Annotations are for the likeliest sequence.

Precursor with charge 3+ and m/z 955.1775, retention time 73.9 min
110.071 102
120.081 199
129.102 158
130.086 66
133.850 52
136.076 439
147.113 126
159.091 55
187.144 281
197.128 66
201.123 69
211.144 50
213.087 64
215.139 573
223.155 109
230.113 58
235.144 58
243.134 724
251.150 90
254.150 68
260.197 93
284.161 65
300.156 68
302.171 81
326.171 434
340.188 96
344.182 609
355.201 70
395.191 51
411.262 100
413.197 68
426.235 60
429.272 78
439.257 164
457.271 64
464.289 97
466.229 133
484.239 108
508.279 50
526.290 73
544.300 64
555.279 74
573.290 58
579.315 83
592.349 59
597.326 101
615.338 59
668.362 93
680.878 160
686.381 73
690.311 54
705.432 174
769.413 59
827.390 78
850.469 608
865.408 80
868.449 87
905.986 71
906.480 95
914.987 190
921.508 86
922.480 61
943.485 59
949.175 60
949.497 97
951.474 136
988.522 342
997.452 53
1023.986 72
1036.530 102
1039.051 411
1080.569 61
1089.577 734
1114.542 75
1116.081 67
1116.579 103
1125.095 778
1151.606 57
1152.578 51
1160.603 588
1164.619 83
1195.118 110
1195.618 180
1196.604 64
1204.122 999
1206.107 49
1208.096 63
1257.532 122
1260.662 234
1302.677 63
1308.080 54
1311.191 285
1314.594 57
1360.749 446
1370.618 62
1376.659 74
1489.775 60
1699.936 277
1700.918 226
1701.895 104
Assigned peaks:
147.113  y1
260.197  y2
464.289  y4
592.349  y5
705.432  y6
921.508  y8
1036.530  y9
1164.619  y10
1360.749  y12
680.878  y12^2
1489.775  y13
1699.936  y15
850.469  y15^2
914.987  y16^2
988.522  y17^2
1039.051  y18^2
1089.577  y19^2
1125.095  y20^2
1160.603  y21^2
1204.122  y22^2
1260.662  y23^2
1311.191  y24^2
243.134  b2
344.182  b3
457.271  b4
544.300  b5
615.338  b6
686.381  b7
1302.677  b24^2
129.102  y1-H2O
130.086  y1-NH3
906.480  y16-NH3^2
1080.569  y19-H2O^2
1116.081  y20-H2O^2
1116.579  y20-NH3^2
1151.606  y21-H2O^2
1195.118  y22-H2O^2
1195.618  y22-NH3^2
326.171  b3-H2O
439.257  b4-H2O
526.290  b5-H2O
597.326  b6-H2O
668.362  b7-H2O
769.413  b8-H2O
905.986  b17-NH3^2
215.139  a2
429.272  a4
949.175  p-H2O^3
949.497  p-NH3^3
197.128  internal PV
201.123  internal LS
211.144  internal PL
230.113  internal SAA
284.161  internal TLS-H2O
302.171  internal TLS
340.188  internal EPL
120.081  imm(F)
Proposed peptide: LETLSAATTFEPLEPVKDTDIQGFLK - 0.90
Formula: C130H207N29O43; Monoisotopic mass: 2862.4903 Da; Precursor error: +7.1 ppm; Matched intensity: 75%; Bond coverage: 20 of 25

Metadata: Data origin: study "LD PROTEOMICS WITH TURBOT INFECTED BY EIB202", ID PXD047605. The origin of the sample is Scophthalmus maximus. Experimental condition: material: liver lipid droplets; time: 48 hours post-injection; treatment: PBS injection (control). enzyme=trypsin. For these measurements the instrument was Q Exactive HF and fragmentation was done by HCD.